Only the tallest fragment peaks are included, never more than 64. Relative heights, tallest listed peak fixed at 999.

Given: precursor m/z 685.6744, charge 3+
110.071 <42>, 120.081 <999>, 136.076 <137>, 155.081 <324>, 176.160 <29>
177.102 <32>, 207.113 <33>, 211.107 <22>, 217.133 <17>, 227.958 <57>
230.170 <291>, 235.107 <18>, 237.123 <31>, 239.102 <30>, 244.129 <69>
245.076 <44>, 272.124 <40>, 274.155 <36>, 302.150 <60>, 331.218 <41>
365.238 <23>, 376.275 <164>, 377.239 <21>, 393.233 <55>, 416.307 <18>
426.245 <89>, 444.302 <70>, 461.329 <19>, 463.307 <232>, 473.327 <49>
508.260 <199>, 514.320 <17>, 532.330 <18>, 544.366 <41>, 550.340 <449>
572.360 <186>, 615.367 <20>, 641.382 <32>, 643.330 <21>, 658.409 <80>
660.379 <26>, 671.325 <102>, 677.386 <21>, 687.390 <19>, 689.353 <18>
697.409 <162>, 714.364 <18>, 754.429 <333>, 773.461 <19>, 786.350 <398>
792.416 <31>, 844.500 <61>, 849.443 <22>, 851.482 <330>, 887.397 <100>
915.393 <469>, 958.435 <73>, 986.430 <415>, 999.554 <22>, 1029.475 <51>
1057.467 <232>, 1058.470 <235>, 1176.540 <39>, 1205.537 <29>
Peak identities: 376.275 is y1 +K[+229.1629] | 463.307 is y2 +S | 550.340 is y3 +S | 697.409 is y4 +F | 754.429 is y5 +G | 851.482 is y6 +P | 426.245 is y6²⁺ | 393.233 is b1 +[+229.1629]-Y | 508.260 is b2 +D | 671.325 is b3 +Y | 786.350 is b4 +D | 915.393 is b5 +E | 986.430 is b6 +A | 1057.467 is b7 +A | 532.330 is y3-H2O | 365.238 is a1 | 643.330 is a3 | 887.397 is a5 | 958.435 is a6 | 1029.475 is a7 | 155.081 is internal-PG | 207.113 is internal-FS-CO | 235.107 is internal-FS | 245.076 is internal-DE | 272.124 is internal-EAA | 302.150 is internal-FPG | 120.081 is imm. F | 136.076 is imm. Y | 230.170 is whole tag | 1058.470 is b7 iso1
Top candidate: [+229.1629]-YDYDEAAFPGFSSK[+229.1629]
Certainty: 99%
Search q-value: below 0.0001; Residues whose order the peaks leave open: none

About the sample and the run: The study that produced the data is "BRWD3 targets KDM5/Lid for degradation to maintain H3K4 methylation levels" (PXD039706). organism=Drosophila melanogaster. Sample conditions: material: embryos; time: 18-24 h after egg laying; extract: anti-HA immunoprecipitation; mixed conditions: BRWD3-HA IP and Oregon-R control IP, 3 replicates each. The digest was prepared with trypsin. Tandem mass spectra were obtained on Orbitrap Fusion by means of HCD fragmentation.